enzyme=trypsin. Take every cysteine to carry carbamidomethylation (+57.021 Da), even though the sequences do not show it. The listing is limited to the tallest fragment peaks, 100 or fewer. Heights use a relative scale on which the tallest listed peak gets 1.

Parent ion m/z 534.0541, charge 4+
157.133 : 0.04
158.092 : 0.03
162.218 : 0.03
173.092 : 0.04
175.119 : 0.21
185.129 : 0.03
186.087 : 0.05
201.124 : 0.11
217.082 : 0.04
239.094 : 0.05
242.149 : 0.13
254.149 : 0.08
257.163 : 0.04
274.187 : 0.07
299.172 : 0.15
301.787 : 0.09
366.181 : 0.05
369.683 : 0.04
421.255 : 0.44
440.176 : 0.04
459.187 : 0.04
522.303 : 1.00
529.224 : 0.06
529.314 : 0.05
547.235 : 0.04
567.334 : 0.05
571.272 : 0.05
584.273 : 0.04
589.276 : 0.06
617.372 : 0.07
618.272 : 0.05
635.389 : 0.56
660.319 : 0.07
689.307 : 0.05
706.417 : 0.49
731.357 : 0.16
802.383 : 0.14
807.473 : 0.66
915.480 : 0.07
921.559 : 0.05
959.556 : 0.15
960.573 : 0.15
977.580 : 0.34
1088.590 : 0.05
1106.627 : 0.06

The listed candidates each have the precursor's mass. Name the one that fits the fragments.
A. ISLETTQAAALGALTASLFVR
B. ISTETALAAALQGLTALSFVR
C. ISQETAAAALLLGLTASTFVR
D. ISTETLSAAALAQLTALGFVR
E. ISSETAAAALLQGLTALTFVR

E fits best. Matched b and y ions: 6 for A, 4 for B, 5 for C, 4 for D and 13 for E.

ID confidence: firm, 99%
Fragment matches: y(4) (522.30), y(7) (807.47), y(5) (635.39), y(6) (706.42), y(3) (421.26), y(9) (977.58), y(1) (175.12), b(8) (731.36), LQG internal (299.17), y(9)-H2O (959.56), LQ internal (242.15), b(2) (201.12), y(2) (274.19), y(5)-H2O (617.37), b(7) (660.32), b(10) (915.48), b(6) (589.28), b(6)-H2O (571.27), QG internal (186.09), y(2)-NH3 (257.16), TA internal (173.09), AL-CO internal (157.13), SE internal (217.08), AL internal (185.13), y(1)-NH3 (158.09)